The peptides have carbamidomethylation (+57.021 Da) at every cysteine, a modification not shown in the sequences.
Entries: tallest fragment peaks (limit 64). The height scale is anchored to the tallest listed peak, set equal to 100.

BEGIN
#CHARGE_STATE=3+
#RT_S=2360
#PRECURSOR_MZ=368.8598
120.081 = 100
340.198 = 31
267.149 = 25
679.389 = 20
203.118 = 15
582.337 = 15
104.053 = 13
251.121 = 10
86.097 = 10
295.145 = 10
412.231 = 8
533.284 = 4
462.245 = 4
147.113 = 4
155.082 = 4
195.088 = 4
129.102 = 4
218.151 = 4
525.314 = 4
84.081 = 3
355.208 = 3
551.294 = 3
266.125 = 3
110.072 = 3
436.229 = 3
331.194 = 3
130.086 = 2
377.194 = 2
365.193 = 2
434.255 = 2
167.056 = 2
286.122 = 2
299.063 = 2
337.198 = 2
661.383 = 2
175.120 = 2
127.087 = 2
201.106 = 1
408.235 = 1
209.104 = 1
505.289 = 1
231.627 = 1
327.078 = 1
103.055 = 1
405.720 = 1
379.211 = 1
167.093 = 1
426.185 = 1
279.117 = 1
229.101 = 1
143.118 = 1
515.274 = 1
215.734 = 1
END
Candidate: FFMPGLGHAK 99%
Modified residues: none | Elemental formula: C53H77N13O11S | Calculated mass: 1103.5586 Da | Mass error: -0.9 ppm | Matched intensity: 88% | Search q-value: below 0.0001 | Precursor neutral mass: 1103.558 Da | Order not shown by the fragments: none
Ion assignments: imm(K-17) at 84.081 | imm(L/I) at 86.097 | imm(M) at 104.053 | imm(H) at 110.072 | imm(F) at 120.081 | internal-PG-28 at 127.087 | y(1)-18 at 129.102 | y(1)-17 at 130.086 | y(1) at 147.113 | internal-PG at 155.082 | internal-GH-28 at 167.093 | internal-GH at 195.088 | internal-MP-28 at 201.106 | internal-HA at 209.104 | y(2) at 218.151 | internal-MP at 229.101 | internal-FM-28 at 251.121 | internal-GHA at 266.125 | a(2) at 267.149 | internal-FM at 279.117 | internal-MPG at 286.122 | b(2) at 295.145 | y(3)-18 at 337.198 | y(7)^2 at 340.198 | y(3) at 355.208 | internal-GLGH at 365.193 | internal-LGHA at 379.211 | y(8)^2 at 405.720 | y(4) at 412.231 | b(3) at 426.185 | internal-PGLGH at 462.245 | y(5) at 525.314 | internal-PGLGHA at 533.284 | y(6) at 582.337 | y(7) at 679.389

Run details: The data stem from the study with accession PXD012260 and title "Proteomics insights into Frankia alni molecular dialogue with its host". Organism(s): Frankia alni ACN14a. Experimental condition: strain: ACN14a. The digest was prepared with trypsin. The experiment used Q Exactive as its mass spectrometer.